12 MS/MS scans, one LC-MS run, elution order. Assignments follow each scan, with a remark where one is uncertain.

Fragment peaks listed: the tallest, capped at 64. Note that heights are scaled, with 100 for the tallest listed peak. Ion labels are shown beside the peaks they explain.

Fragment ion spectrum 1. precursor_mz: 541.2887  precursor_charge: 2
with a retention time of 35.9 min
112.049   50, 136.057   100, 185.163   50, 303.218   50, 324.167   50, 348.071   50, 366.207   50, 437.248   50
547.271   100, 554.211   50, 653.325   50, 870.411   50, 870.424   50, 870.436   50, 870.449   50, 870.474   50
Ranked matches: no confident match

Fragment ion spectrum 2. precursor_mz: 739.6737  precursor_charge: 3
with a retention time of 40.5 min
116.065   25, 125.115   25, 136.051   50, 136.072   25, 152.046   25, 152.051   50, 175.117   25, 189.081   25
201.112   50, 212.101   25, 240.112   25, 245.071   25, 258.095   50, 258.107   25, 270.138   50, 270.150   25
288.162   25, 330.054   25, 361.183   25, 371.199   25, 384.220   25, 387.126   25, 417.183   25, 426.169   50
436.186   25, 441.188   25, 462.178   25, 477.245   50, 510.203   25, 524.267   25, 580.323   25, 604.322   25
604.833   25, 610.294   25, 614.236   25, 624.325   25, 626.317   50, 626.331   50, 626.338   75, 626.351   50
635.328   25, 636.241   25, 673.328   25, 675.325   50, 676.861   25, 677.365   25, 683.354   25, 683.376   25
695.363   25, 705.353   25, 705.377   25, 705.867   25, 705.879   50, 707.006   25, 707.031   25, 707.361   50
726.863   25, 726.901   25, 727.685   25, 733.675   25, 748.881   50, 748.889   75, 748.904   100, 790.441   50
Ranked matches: no confident match

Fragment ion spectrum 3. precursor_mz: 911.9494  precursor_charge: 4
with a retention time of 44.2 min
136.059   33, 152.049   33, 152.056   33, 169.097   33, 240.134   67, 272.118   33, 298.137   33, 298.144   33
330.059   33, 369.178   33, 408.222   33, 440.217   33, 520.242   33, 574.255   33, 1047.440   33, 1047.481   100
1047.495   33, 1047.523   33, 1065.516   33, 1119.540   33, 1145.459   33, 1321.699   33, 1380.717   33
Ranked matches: no reliable match

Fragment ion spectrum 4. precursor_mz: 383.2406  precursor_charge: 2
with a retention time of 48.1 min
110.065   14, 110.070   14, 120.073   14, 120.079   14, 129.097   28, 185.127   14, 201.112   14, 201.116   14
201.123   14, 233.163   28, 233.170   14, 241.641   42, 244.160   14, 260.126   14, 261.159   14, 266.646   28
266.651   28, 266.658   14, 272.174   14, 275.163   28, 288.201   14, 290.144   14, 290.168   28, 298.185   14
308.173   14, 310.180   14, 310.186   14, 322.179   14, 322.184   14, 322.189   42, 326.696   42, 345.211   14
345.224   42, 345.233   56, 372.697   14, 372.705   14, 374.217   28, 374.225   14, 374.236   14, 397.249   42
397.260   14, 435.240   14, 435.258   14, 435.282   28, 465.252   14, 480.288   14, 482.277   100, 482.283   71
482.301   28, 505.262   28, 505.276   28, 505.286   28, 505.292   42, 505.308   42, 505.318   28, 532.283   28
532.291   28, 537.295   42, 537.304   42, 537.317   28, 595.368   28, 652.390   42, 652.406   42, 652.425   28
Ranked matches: unidentified

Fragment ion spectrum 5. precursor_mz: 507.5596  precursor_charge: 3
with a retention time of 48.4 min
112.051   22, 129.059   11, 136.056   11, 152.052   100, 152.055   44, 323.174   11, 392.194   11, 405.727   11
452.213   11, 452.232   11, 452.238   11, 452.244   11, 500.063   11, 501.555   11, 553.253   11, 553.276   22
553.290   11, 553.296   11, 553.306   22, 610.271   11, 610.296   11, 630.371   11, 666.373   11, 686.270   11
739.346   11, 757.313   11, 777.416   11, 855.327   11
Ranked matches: no reliable match

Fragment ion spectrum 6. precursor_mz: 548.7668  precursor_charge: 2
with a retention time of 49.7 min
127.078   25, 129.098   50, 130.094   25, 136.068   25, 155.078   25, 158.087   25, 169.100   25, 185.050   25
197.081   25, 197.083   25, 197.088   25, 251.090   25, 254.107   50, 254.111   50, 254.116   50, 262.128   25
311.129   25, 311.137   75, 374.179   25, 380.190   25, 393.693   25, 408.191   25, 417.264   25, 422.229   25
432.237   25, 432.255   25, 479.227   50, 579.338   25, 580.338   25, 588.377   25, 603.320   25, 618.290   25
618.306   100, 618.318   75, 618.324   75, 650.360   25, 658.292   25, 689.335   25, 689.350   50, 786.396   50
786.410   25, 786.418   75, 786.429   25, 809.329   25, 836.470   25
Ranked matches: unassigned

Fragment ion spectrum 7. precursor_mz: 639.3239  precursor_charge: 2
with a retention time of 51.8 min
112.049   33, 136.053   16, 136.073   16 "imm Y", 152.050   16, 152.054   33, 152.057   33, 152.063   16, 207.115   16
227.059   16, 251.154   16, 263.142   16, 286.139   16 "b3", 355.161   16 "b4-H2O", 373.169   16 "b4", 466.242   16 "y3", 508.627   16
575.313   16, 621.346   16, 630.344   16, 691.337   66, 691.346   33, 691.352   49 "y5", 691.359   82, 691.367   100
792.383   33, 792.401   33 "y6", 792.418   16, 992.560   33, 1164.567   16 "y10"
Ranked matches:
* IGDSLTPQQYR (fairly confident)
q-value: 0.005; Protein: 4-hydroxyphenylpyruvate dioxygenase (CHLRE_09g398993v5, A0A2K3DET7)

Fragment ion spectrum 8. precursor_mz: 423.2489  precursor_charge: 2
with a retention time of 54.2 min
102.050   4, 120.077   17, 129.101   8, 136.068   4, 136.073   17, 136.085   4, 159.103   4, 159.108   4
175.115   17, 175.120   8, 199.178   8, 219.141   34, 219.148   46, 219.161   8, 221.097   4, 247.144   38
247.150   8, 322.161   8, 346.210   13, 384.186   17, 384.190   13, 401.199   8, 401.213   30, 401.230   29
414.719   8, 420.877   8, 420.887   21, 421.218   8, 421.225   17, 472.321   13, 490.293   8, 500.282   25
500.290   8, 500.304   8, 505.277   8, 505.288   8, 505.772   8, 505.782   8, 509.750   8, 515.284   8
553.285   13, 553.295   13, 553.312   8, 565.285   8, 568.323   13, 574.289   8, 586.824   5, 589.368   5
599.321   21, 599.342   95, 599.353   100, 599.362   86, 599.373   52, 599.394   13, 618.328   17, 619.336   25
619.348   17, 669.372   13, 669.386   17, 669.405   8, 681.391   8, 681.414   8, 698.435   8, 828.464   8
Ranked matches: not identified

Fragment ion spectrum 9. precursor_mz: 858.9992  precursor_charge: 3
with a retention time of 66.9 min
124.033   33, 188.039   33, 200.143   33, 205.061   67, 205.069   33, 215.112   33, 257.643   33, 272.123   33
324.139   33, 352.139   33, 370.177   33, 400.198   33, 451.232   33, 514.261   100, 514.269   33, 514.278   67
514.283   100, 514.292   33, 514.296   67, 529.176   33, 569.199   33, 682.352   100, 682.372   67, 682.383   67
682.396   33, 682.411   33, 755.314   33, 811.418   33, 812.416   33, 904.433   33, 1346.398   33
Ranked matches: no confident match

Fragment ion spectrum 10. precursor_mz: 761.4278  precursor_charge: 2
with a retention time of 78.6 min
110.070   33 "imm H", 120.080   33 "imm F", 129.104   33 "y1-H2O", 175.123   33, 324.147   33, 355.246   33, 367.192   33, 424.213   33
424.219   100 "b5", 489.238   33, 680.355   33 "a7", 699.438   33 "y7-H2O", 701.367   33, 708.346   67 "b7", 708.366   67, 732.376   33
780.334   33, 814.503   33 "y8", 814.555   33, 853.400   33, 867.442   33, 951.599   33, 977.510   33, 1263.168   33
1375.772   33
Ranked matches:
* (-17.03)-QALAGFHPTAITALK (leaning)

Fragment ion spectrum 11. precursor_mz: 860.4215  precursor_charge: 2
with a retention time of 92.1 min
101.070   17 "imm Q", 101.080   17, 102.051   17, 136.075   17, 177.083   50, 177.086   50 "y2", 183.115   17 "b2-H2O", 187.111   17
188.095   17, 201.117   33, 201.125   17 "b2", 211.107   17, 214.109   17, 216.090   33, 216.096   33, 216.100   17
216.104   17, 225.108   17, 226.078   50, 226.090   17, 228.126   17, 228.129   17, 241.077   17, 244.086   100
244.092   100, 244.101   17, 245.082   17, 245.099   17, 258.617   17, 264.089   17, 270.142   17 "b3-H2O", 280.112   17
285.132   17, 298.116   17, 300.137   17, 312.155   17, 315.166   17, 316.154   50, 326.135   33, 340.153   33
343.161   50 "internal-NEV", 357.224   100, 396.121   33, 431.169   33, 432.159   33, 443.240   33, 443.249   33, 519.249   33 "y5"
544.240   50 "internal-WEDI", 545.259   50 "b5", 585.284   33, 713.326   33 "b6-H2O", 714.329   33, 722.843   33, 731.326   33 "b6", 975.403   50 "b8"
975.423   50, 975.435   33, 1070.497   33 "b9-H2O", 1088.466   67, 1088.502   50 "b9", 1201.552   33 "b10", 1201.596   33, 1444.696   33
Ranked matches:
* ISSQEWEDIINEVSA (fairly confident)
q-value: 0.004; Protein: EF-hand domain-containing protein (CHLRE_06g271900v5, A8HVV6)

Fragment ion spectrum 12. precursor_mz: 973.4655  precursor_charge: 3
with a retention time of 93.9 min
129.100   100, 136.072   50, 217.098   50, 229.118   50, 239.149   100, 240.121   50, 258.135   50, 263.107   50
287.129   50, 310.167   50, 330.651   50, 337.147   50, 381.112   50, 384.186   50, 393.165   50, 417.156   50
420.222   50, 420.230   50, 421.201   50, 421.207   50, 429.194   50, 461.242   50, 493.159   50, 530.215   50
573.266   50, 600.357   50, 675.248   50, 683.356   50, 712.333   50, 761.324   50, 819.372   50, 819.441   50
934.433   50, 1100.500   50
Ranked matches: no peptide assigned

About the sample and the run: The material is from Chlamydomonas reinhardtii. Phosphoproteomics of Chlamydomonas reinhardtii wild type and phototropin mutant cells to find kinases in the phototropin signaling pathway. Cells were dark acclimated and then exposed to blue light. Digestion enzyme: trypsin. Instrument | TripleTOF 5600.